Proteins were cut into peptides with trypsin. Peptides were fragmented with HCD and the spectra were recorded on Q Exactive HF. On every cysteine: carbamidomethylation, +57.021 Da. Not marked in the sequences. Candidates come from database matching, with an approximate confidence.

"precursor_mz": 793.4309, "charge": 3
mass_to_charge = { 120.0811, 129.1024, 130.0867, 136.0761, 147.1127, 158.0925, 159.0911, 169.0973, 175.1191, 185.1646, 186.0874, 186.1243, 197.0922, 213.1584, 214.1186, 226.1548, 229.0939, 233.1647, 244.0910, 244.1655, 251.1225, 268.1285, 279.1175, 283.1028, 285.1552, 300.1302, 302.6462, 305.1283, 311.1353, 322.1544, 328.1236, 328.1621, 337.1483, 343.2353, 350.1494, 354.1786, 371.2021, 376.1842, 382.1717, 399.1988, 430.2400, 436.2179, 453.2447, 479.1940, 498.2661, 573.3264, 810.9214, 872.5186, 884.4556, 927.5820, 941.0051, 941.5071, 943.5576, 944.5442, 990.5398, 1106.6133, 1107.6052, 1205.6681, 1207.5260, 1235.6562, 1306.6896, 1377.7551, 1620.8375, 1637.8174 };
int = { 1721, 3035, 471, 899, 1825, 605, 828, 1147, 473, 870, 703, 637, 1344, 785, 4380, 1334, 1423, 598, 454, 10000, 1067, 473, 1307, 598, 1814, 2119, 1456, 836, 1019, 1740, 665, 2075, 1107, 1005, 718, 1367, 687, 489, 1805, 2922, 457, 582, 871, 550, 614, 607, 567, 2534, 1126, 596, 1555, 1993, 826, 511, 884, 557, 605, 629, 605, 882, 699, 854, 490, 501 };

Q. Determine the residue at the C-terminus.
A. Lysine, i.e. K.

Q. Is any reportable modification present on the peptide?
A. Nope.

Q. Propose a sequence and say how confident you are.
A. {"VNNAVLFDQATYDKLLTEVPK": "high, 99%"}

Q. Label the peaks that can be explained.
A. 120.0811 = immonium F, 129.1024 = y1-H2O, 130.0867 = y1-NH3, 136.0761 = immonium Y, 147.1127 = y1, 158.0925 = internal-NA-CO, 185.1646 = internal-VL-CO, 186.0874 = internal-NA, 186.1243 = a2, 197.0922 = b2-NH3, 213.1584 = internal-VL, 214.1186 = b2, 226.1548 = y2-H2O, 229.0939 = internal-NN, 244.0910 = internal-DQ, 244.1655 = y2, 285.1552 = internal-NAV, 300.1302 = internal-NNA, 311.1353 = b3-NH3, 328.1621 = b3, 343.2353 = y3, 371.2021 = a4, 376.1842 = internal-LFD, 382.1717 = b4-NH3, 399.1988 = b4, 498.2661 = b5, 573.3264 = y5, 810.9214 = y14²⁺, 884.4556 = y15²⁺, 927.5820 = y8, 941.0051 = y16²⁺, 941.5071 = y16²⁺ 13C, 990.5398 = y17²⁺, 1205.6681 = y10, 1377.7551 = y12, 1620.8375 = y14